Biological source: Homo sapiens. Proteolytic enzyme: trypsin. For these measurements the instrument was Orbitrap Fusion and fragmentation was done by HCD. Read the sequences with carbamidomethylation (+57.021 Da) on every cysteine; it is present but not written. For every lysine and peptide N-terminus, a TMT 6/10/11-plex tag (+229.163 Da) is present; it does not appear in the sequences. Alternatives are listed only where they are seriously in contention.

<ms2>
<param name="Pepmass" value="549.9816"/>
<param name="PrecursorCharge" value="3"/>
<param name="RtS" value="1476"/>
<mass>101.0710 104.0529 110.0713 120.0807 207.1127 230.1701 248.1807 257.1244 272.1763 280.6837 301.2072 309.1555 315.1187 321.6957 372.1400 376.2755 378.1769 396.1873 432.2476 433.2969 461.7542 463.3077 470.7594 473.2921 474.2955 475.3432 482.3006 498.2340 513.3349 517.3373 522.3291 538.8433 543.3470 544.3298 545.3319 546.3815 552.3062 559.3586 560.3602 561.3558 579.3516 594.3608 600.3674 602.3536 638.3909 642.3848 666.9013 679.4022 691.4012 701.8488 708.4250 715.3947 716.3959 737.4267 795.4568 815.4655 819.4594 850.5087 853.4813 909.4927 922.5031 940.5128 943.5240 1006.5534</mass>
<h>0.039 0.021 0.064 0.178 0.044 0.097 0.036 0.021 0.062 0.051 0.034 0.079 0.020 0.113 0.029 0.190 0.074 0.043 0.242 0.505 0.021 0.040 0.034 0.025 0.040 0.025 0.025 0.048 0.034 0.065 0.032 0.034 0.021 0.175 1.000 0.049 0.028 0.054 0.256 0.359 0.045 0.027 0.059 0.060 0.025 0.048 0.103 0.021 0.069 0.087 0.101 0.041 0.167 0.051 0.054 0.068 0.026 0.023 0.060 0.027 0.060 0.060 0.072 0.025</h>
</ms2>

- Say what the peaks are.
  376.2755 -> y1 +K, 433.2969 -> y2 +G, 561.3558 -> y3 +Q, 708.4250 -> y4 +F, 795.4568 -> y5 +S, 909.4927 -> y6 +N, 1006.5534 -> y7 +P, 552.3062 -> y8²⁺ +P, 301.2072 -> b1 +A, 432.2476 -> b2 +M, 545.3319 -> b3 +L, 642.3848 -> b4 +P, 853.4813 -> b6 +PN, 940.5128 -> b7 +S, 543.3470 -> y3-H2O, 544.3298 -> y3-NH3, 691.4012 -> y4-NH3, 922.5031 -> b7-H2O, 517.3373 -> a3, 309.1555 -> internal PPN, 396.1873 -> internal PPNS, 101.0710 -> immonium Q, 104.0529 -> immonium M, 120.0807 -> immonium F, 230.1701 -> whole tag

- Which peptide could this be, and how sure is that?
  AMLPPNSFQGK
Posterior probability: 99%

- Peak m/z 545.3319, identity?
  For m/z 545.3319, the assignment is b3: the first 3 residues (AML), charge 1+.

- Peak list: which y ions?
  y1, y2, y3, y4, y5, y6, y7 and y8.